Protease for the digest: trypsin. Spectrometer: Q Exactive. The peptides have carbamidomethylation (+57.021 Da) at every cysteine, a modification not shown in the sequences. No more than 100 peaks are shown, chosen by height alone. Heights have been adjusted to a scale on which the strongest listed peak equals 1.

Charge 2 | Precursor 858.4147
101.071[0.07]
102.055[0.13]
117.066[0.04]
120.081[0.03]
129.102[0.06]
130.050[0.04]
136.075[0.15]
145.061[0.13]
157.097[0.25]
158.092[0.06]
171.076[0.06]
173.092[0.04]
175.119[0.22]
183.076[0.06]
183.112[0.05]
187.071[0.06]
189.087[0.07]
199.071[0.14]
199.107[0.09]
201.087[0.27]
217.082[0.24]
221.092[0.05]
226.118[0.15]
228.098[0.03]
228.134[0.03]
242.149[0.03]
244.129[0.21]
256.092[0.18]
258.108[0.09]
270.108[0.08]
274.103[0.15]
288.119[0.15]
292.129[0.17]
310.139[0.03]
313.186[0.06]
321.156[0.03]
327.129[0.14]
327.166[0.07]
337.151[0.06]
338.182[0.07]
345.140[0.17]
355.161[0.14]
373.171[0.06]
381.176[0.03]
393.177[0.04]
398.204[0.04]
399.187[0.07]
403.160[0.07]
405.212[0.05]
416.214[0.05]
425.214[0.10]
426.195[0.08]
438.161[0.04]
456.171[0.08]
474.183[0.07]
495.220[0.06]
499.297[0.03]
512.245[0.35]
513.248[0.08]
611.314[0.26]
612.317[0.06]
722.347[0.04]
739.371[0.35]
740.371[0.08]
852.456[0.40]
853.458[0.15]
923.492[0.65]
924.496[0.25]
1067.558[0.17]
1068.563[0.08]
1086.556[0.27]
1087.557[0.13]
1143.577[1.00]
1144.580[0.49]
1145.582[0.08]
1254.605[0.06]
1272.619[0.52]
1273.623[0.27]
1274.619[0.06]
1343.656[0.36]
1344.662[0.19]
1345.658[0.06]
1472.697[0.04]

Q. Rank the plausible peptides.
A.
- VGSEAEGYALQVSSYR, 0.99

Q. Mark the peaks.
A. 175.119 is y1, 338.182 is y2, 425.214 is y3, 512.245 is y4, 611.314 is y5, 739.371 is y6, 852.456 is y7, 923.492 is y8, 1086.556 is y9, 1143.577 is y10, 1272.619 is y11, 1343.656 is y12, 1472.697 is y13, 157.097 is b2, 244.129 is b3, 373.171 is b4, 158.092 is y1-NH3, 321.156 is y2-NH3, 495.220 is y4-NH3, 722.347 is y6-NH3, 1254.605 is y11-H2O, 226.118 is b3-H2O, 355.161 is b4-H2O, 426.195 is b5-H2O, 129.102 is a2, 117.066 is int. GS-CO, 145.061 is int. GS, 173.092 is int. EA-CO, 183.076 is int. EA-H2O, 187.071 is int. EG, 189.087 is int. SE-CO, 199.071 is int. SE-H2O, 201.087 is int. EA, 217.082 is int. SE, 221.092 is int. GY, 228.134 is int. QV, 242.149 is int. LQ, 256.092 is int. GSE-H2O, 258.108 is int. AEG, 270.108 is int. SEA-H2O, 274.103 is int. GSE, 288.119 is int. SEA, 292.129 is int. GYA, 313.186 is int. ALQ, 345.140 is int. GSEA, 405.212 is int. GYAL, 101.071 is imm(Q), 102.055 is imm(E), 136.075 is imm(Y), 513.248 is y4 isotope, 612.317 is y5 isotope, 740.371 is y6 isotope, 853.458 is y7 isotope, 924.496 is y8 isotope, 1087.557 is y9 isotope, 1144.580 is y10 isotope, 1145.582 is y10 2nd isotope, 1273.623 is y11 isotope, 1274.619 is y11 2nd isotope, 1344.662 is y12 isotope, 1345.658 is y12 2nd isotope

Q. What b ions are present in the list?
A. b2, b3 and b4.

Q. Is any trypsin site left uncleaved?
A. No.